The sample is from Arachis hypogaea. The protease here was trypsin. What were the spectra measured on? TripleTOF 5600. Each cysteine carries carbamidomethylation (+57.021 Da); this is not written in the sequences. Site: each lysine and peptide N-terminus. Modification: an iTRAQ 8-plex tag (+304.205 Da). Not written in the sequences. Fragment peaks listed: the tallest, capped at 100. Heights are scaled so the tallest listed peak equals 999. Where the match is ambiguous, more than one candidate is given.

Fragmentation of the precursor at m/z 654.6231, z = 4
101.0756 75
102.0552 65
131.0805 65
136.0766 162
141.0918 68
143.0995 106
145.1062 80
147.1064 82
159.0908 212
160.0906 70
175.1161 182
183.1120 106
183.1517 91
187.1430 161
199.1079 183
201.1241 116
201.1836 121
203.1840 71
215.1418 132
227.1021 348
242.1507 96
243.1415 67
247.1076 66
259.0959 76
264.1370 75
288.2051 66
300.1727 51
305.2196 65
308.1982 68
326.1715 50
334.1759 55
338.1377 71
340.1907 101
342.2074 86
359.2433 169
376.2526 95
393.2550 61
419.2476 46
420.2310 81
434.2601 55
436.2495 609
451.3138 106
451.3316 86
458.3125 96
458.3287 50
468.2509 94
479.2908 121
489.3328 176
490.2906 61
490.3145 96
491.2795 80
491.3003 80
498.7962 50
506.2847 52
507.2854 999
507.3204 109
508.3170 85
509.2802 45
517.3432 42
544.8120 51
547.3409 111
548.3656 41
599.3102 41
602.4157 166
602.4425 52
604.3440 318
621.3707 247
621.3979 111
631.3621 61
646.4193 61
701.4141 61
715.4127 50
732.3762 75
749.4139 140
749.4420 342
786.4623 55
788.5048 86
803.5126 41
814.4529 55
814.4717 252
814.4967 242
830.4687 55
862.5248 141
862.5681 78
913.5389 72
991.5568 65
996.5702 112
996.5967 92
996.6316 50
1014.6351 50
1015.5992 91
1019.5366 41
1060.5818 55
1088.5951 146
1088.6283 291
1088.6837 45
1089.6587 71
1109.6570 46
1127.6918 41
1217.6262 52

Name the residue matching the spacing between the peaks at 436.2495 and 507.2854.
It works out to 71.0359, which fits alanine (A) (residue mass 71.0371).

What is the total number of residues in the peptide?
The peptide has 21 residues.

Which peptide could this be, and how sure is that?
MAPPLVTLLSAEPEIQYVALR
Conf.: 99%

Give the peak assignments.
102.0552: E immonium, 136.0766: Y immonium, 175.1161: y1, 288.2051: y2, 308.1982: int(PPL), 334.1759: int(YVA), 342.2074: y3-NH3, 359.2433: y3, 436.2495: b1, 458.3125: y4, 479.2908: a2, 507.2854: b2, 508.3170: int(PPLVT), 544.8120: y9^2, 604.3440: b3, 621.3707: y5, 621.3979: int(PPLVTL), 749.4420: y6, 814.4717: b5, 862.5248: y7, 913.5389: b6, 991.5568: y8, 996.5967: b7-H2O, 1088.5951: y9, 1109.6570: b8-H2O, 1127.6918: b8

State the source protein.
Beta-adaptin-like protein (Ahy_A03g016193, A0A445E2J5), residues 284 to 304 (not unique: other genes encoding it, 1).